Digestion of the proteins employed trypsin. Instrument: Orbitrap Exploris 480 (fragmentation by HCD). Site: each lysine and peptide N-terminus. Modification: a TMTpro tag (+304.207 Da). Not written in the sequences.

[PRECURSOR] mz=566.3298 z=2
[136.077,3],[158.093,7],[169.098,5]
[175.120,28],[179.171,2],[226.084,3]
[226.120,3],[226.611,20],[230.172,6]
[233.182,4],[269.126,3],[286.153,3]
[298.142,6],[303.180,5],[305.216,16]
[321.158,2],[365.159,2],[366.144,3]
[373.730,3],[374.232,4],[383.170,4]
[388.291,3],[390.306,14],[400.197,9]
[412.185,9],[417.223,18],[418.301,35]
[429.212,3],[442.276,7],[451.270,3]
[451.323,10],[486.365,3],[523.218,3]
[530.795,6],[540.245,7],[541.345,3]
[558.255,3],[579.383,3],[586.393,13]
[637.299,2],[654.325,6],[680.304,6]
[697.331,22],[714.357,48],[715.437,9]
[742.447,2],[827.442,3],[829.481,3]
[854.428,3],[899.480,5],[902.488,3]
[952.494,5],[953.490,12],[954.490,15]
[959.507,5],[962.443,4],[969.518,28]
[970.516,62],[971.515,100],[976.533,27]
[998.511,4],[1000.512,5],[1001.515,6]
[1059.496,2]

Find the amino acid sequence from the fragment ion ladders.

In neutral form, the 2+ precursor at m/z 566.3298 has a mass of 1130.645 Da.

y ions read from the C-terminal end; the starting point is water plus a proton (19.018):
y1 175.120: +156.102 = R
y2 303.180: +128.060 = Q
y3 417.223: +114.043 = N
y ion 714.357: +297.134 = an open gap
Delta mass, final y ion to intact peptide (MH+): 417.30 = L/I with the terminal +304.21

b series | from N-terminus | start H+ (1.007):
b1 418.301: +417.294 = L/I with the terminal +304.21
b3 586.393: +168.092 = possibly A + P
b4 715.437: +129.044 = E
b5 829.481: +114.044 = N
Going from the last b ion to the whole peptide (MH+ minus water): 284.16 = possibly Q + R

So far the sequence reads L[gap 168.092]ENQR, with masses in place of the unread parts. L stands for leucine or isoleucine, which have the same mass.

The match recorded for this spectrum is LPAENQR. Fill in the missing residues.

168.092 Da is PA, whose residues add up to 168.090.
Calculated mass 1130.637 Da; observed 1130.645 Da.

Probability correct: 99%
Annotation: y1-NH3 = 158.093, y1 = 175.120, y2-NH3 = 286.153, internal PAE = 298.142, y2 = 303.180, intact tag = 305.216, a1 = 390.306, y3-NH3 = 400.197, internal PAEN = 412.185, y3 = 417.223, b1 = 418.301, internal PAENQ = 540.245, b3 = 586.393, y6-NH3 = 697.331, y6 = 714.357, b4 = 715.437, b5 = 829.481